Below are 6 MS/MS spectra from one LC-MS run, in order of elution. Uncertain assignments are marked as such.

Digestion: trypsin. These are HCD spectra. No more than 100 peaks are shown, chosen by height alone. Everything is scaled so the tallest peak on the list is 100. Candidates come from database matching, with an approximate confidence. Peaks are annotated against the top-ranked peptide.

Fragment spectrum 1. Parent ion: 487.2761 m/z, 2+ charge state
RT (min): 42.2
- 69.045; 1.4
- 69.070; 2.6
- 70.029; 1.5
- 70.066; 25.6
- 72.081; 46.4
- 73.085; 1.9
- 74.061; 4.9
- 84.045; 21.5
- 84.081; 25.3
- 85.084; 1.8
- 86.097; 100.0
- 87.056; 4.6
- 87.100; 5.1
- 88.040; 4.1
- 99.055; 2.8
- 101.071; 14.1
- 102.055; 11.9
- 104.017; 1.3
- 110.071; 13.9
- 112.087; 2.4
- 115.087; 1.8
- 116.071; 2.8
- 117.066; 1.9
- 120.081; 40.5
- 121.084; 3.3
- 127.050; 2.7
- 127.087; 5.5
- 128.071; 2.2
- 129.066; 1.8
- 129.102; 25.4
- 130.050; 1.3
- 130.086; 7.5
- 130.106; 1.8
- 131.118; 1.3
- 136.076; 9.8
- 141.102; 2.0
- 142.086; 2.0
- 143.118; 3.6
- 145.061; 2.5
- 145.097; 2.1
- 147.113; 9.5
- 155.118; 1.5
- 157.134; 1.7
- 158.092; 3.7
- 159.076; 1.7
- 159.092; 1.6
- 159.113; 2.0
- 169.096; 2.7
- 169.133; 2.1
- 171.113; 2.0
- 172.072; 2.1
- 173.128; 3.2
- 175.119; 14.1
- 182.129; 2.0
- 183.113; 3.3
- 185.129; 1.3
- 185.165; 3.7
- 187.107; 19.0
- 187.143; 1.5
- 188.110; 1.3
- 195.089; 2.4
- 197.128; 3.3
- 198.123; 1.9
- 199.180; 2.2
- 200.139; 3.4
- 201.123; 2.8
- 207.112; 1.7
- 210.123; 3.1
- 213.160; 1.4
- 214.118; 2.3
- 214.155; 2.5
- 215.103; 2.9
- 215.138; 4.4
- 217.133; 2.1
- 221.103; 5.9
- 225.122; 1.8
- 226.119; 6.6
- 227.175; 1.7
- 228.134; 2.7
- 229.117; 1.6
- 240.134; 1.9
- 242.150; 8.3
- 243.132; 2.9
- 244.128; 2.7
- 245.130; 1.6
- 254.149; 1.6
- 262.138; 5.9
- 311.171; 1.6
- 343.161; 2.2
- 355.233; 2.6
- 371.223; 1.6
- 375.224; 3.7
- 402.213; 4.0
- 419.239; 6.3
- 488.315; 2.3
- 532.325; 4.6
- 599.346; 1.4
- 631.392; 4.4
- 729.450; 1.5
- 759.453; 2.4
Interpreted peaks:
  175.119 y1
  419.239 y3
  532.325 y4
  631.392 y5
  759.453 y6
  215.103 b2
  343.161 b3
  158.092 y1-NH3
  402.213 y3-NH3
  88.040 a1
  187.107 a2
  185.165 internal-VL-CO
  200.139 internal-VQ-CO
  213.160 internal-VL
  217.133 internal-PF-CO
  228.134 internal-VQ
  245.130 internal-PF
  70.066 imm P
  72.081 imm V
  84.045 imm Q-NH3
  86.097 imm L/I
  101.071 imm Q
  112.087 imm R-NH3
  120.081 imm F
  73.085 imm V 13C
  87.100 imm L/I 13C
  121.084 imm F 13C
  188.110 a2 13C
Match: DVQVLPFR
Match confidence: very strong

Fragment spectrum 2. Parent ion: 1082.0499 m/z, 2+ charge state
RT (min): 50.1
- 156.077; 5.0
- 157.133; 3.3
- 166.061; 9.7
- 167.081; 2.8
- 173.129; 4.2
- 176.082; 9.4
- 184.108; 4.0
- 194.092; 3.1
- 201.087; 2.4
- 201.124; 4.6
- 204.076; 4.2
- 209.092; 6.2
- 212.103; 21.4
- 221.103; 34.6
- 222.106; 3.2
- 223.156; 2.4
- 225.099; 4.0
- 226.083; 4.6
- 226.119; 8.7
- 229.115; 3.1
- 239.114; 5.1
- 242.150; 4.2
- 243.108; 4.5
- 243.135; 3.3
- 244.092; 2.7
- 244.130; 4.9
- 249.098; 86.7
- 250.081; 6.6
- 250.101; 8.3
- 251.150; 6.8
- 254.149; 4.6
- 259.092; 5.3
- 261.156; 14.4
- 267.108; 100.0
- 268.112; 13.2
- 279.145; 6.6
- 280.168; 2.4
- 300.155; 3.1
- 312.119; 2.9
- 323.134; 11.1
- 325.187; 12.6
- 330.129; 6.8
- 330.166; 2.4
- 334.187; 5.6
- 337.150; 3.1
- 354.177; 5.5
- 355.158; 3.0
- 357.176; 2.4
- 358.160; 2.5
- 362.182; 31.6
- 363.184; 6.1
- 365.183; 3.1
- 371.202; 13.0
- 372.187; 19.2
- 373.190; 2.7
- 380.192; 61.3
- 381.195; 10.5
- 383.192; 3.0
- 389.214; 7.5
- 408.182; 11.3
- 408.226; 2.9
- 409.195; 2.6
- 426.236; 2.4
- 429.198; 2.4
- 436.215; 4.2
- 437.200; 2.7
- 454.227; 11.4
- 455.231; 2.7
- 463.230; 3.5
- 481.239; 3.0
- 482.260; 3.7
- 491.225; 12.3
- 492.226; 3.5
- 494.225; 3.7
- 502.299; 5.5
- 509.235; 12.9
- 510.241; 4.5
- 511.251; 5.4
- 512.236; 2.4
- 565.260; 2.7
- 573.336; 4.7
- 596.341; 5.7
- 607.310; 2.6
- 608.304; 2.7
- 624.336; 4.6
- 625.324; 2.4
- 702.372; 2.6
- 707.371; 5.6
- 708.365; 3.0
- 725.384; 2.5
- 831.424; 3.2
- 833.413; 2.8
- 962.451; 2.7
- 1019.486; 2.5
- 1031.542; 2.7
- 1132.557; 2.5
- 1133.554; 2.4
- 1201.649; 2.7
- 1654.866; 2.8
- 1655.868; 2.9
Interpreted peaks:
  261.156 y2
  389.214 y3
  502.299 y4
  573.336 y5
  702.372 y6
  831.424 y7
  1031.542 y9
  1201.649 y11
  1654.866 y15
  267.108 b2
  380.192 b3
  509.235 b4
  833.413 b7
  962.451 b8
  1019.486 b9
  1132.557 b10
  244.130 y2-NH3
  371.202 y3-H2O
  372.187 y3-NH3
  249.098 b2-H2O
  362.182 b3-H2O
  491.225 b4-H2O
  608.304 b11-H2O 2+
  239.114 a2
  481.239 a4
  173.129 internal-TV-CO
  184.108 internal-PN-CO
  201.087 internal-EA
  201.124 internal-TV
  212.103 internal-PN
  223.156 internal-HL-CO
  242.150 internal-IQ
  243.108 internal-QN
  243.135 internal-LE
  251.150 internal-HL
  259.092 internal-EE
  300.155 internal-LEG
  312.119 internal-EEA-H2O
  325.187 internal-PNL
  330.129 internal-EEA
  330.166 internal-TVE
  357.176 internal-NLE
  358.160 internal-VEE
  429.198 internal-VEEA
  454.227 internal-LEPN
  511.251 internal-PNLEG
  624.336 internal-PNLEGL
  250.101 b2-H2O 13C
  268.112 b2 13C
  363.184 b3-H2O 13C
  373.190 y3-NH3 13C
  381.195 b3 13C
  455.231 internal-LEPN 13C
  492.226 b4-H2O 13C
  510.241 b4 13C
  1133.554 b10 13C
  1655.868 y15 13C
Match: EHLEPNLEGLTVEEAIQNK
Match confidence: very strong

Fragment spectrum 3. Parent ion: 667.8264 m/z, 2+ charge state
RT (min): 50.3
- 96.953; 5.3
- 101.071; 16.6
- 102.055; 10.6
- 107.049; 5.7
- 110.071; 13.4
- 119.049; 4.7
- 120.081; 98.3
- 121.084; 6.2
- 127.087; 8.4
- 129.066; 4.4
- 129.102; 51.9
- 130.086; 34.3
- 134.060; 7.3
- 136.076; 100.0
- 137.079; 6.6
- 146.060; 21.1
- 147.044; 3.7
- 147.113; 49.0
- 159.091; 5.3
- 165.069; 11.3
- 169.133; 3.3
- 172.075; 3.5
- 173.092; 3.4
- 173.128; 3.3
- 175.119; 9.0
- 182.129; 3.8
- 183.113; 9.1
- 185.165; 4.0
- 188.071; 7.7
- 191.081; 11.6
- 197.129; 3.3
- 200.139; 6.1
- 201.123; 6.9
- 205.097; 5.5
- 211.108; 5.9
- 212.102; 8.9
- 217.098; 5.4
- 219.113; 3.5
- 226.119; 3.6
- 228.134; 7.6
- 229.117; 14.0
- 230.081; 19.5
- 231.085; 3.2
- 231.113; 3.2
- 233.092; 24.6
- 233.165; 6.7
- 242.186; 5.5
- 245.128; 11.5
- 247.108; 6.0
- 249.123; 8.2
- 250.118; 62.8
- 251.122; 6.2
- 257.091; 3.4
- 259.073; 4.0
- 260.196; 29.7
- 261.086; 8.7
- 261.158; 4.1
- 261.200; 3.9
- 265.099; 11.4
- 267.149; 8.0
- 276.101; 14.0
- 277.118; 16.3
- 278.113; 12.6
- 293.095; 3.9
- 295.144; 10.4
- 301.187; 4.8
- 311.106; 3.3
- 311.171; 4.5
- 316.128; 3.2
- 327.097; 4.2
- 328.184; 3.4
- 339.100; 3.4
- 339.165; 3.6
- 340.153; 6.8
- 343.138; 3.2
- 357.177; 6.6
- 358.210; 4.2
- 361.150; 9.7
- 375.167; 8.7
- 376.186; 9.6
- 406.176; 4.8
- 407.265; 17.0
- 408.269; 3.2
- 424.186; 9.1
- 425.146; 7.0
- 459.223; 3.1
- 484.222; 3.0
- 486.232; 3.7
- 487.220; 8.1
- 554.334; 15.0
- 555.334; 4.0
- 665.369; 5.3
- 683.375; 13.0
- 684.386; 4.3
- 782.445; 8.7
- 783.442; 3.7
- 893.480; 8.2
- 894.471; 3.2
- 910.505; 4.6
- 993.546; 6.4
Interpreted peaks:
  147.113 y1
  260.196 y2
  407.265 y3
  554.334 y4
  683.375 y5
  782.445 y6
  910.505 y7
  278.113 b2
  425.146 b3
  129.102 y1-H2O
  130.086 y1-NH3
  242.186 y2-H2O
  665.369 y5-H2O
  893.480 y7-NH3
  261.086 b2-NH3
  361.150 b3-CH4SO
  250.118 a2
  200.139 internal-QV-CO
  201.123 internal-VE-CO
  211.108 internal-VE-H2O
  228.134 internal-QV
  229.117 internal-VE
  233.165 internal-FL-CO
  249.123 internal-EF-CO
  261.158 internal-FL
  267.149 internal-FF-CO
  276.101 internal-M(ox)Q
  277.118 internal-EF
  295.144 internal-FF
  311.106 internal-YM(ox)
  339.165 internal-QVE-H2O
  357.177 internal-QVE
  375.167 internal-M(ox)QV
  376.186 internal-VEF
  406.176 internal-EFF-H2O
  424.186 internal-EFF
  101.071 imm Q
  102.055 imm E
  120.081 imm F
  136.076 imm Y
  121.084 imm F 13C
  137.079 imm Y 13C
  251.122 a2 13C
  261.200 y2 13C
  408.269 y3 13C
  555.334 y4 13C
  783.442 y6 13C
Match: NYM(ox)QVEFFLK
Match confidence: very strong

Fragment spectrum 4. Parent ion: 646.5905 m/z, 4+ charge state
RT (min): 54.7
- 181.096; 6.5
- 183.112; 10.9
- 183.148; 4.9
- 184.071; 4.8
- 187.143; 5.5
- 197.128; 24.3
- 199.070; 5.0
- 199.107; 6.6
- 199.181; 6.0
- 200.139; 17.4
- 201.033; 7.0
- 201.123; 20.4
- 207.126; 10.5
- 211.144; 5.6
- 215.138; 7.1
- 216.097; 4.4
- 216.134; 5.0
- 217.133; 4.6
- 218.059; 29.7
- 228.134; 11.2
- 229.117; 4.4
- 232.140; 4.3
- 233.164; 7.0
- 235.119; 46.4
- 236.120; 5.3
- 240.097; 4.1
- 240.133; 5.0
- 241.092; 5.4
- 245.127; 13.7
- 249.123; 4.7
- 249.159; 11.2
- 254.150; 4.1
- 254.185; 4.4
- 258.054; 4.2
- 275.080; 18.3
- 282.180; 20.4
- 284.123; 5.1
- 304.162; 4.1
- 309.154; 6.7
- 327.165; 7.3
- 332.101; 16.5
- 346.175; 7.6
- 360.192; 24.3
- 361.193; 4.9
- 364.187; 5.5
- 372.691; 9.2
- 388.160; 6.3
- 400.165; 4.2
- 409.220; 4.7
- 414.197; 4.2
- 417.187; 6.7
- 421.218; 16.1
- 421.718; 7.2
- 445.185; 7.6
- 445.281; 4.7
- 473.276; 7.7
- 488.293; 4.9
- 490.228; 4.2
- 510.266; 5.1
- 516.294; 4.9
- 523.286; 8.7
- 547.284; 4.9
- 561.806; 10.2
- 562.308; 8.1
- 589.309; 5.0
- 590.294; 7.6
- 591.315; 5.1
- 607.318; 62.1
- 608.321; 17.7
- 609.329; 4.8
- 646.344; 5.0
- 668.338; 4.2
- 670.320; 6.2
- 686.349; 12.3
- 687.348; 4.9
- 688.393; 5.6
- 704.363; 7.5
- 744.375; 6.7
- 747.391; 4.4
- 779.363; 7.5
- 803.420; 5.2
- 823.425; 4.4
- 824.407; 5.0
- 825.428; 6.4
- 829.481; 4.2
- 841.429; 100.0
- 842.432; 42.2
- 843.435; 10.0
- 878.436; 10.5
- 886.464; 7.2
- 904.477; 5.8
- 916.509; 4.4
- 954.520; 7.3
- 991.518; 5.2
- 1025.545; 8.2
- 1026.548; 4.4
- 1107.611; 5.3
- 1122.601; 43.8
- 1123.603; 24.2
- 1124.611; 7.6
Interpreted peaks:
  409.220 y3
  510.266 y4
  607.318 y5
  304.162 y5 2+
  744.375 y6
  372.691 y6 2+
  841.429 y7
  421.218 y7 2+
  954.520 y8
  1025.545 y9
  1122.601 y10
  561.806 y10 2+
  704.363 b6
  904.477 b8
  245.127 y2-NH3
  589.309 y5-H2O
  590.294 y5-NH3
  823.425 y7-H2O
  824.407 y7-NH3
  199.070 b2-H2O
  327.165 b3-H2O
  523.286 b5-H2O
  686.349 b6-H2O
  886.464 b8-H2O
  181.096 internal-PT-H2O
  183.112 internal-IS-H2O
  183.148 internal-LP-CO
  197.128 internal-PV
  199.107 internal-PT
  200.139 internal-NL-CO
  201.123 internal-IS
  207.126 internal-PH-CO
  211.144 internal-LP
  216.134 internal-SK
  218.059 internal-GC(cam)
  228.134 internal-NL
  235.119 internal-PH
  249.123 internal-TF
  275.080 internal-C(cam)N
  282.180 internal-LPA
  332.101 internal-GC(cam)N
  346.175 internal-PTF
  360.192 internal-PVY
  364.187 internal-YIS
  445.185 internal-IGC(cam)N
  473.276 internal-PVYI
  516.294 internal-PAIPH
  236.120 internal-PH 13C
  361.193 internal-PVY 13C
  421.718 y7 2+ 13C
  562.308 y10 2+ 13C
  608.321 y5 13C
  609.329 y5 13C2
  687.348 b6-H2O 13C
  842.432 y7 13C
  843.435 y7 13C2
  1026.548 y9 13C
  1123.603 y10 13C
  1124.611 y10 13C2
Match: ESKPVYISIGC(cam)NLPAIPHPTFSR
Match confidence: very strong

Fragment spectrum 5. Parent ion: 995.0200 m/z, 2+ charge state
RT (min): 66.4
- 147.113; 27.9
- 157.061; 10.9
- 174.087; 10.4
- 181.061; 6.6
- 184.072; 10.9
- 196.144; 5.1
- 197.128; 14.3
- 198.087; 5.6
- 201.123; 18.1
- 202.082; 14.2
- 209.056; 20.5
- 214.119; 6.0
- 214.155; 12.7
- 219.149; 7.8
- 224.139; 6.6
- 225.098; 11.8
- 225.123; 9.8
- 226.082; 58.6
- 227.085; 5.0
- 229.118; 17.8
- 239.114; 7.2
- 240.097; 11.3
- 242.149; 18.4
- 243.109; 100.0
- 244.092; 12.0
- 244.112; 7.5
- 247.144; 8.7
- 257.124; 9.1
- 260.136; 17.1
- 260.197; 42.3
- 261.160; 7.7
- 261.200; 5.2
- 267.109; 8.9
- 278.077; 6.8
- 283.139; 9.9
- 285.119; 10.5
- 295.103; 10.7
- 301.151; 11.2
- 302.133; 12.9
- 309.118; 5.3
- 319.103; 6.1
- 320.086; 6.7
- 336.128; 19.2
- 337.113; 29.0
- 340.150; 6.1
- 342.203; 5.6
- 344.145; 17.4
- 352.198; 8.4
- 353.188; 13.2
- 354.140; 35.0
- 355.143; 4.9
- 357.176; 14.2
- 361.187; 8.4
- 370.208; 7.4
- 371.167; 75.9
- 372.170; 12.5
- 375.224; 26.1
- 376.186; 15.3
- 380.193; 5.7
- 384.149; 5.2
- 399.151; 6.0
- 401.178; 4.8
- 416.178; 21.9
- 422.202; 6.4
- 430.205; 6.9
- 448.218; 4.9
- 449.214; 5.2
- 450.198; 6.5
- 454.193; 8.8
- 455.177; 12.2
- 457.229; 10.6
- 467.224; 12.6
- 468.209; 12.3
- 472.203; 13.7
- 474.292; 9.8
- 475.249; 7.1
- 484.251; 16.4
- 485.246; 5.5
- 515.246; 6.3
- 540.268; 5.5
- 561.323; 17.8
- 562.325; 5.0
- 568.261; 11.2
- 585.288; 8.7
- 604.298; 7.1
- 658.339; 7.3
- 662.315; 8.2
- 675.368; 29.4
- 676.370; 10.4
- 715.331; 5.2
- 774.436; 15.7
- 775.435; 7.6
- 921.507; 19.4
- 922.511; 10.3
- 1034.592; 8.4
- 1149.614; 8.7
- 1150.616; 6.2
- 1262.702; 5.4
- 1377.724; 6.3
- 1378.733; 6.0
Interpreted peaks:
  147.113 y1
  260.197 y2
  375.224 y3
  474.292 y4
  561.323 y5
  675.368 y6
  774.436 y7
  921.507 y8
  1034.592 y9
  1149.614 y10
  1262.702 y11
  1377.724 y12
  243.109 b2
  371.167 b3
  484.251 b4
  658.339 y6-NH3
  225.098 b2-H2O
  226.082 b2-NH3
  354.140 b3-NH3
  467.224 b4-NH3
  174.087 internal-NS-CO
  184.072 internal-NS-H2O
  201.123 internal-DL-CO
  202.082 internal-NS
  214.119 internal-VN
  214.155 internal-QL-CO
  219.149 internal-FV-CO
  229.118 internal-DL
  242.149 internal-QL
  244.092 internal-QD
  247.144 internal-FV
  257.124 internal-QQ
  261.160 internal-IF
  283.139 internal-VNS-H2O
  301.151 internal-VNS
  302.133 internal-SVD
  342.203 internal-LDI
  344.145 internal-DLD
  357.176 internal-LQD
  361.187 internal-FVN
  370.208 internal-QQL
  376.186 internal-DIF
  416.178 internal-NSVD
  448.218 internal-FVNS
  457.229 internal-DLDI
  472.203 internal-QDLD
  227.085 b2-NH3 13C
  244.112 b2 13C
  261.200 y2 13C
  355.143 b3-NH3 13C
  372.170 b3 13C
  562.325 y5 13C
  676.370 y6 13C
  775.435 y7 13C
  922.511 y8 13C
  1150.616 y10 13C
  1378.733 y12 13C
Match: NQQLQDLDIFVNSVDIK
Match confidence: moderate
Competing matches: NQQLQDLDLFVNSVDLK - very weak

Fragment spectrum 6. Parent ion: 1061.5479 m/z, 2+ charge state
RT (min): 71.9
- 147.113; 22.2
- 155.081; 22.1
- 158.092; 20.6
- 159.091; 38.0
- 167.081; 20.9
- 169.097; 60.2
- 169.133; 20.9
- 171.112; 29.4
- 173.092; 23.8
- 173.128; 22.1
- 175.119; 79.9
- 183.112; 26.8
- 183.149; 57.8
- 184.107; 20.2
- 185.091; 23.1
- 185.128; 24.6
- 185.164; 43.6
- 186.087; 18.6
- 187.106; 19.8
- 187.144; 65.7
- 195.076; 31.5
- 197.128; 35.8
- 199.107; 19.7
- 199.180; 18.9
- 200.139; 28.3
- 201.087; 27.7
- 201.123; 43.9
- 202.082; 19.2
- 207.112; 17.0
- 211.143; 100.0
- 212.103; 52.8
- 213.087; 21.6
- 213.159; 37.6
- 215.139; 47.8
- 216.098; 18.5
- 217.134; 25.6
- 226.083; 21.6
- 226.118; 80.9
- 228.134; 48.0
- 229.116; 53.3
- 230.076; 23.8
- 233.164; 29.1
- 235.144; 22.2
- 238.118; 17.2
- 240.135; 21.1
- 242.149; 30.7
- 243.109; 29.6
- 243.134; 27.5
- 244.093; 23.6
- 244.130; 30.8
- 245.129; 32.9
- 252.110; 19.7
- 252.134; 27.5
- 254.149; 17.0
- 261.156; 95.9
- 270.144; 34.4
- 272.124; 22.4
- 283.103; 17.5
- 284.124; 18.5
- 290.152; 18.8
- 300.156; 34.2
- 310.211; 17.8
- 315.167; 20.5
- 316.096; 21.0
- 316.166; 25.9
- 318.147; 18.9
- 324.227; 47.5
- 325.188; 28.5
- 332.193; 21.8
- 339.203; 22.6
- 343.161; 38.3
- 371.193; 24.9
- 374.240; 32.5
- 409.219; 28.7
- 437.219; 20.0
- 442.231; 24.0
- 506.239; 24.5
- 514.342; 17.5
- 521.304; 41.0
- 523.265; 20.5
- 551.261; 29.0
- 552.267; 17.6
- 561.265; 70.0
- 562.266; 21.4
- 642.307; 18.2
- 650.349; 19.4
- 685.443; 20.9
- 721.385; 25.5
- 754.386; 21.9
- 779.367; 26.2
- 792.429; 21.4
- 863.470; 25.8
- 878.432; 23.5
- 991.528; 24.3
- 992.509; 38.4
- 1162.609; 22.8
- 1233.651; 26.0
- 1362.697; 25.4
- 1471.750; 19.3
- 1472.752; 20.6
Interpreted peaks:
  147.113 y1
  261.156 y2
  374.240 y3
  521.304 y4
  650.349 y5
  721.385 y6
  792.429 y7
  863.470 y8
  992.509 y9
  1162.609 y11
  1233.651 y12
  1362.697 y13
  201.123 b2
  315.167 b3
  1472.752 b15
  244.130 y2-NH3
  183.112 b2-H2O
  173.128 a2
Match: LSNKM(ox)GLEAAVEAAAEFLNK
Match confidence: very strong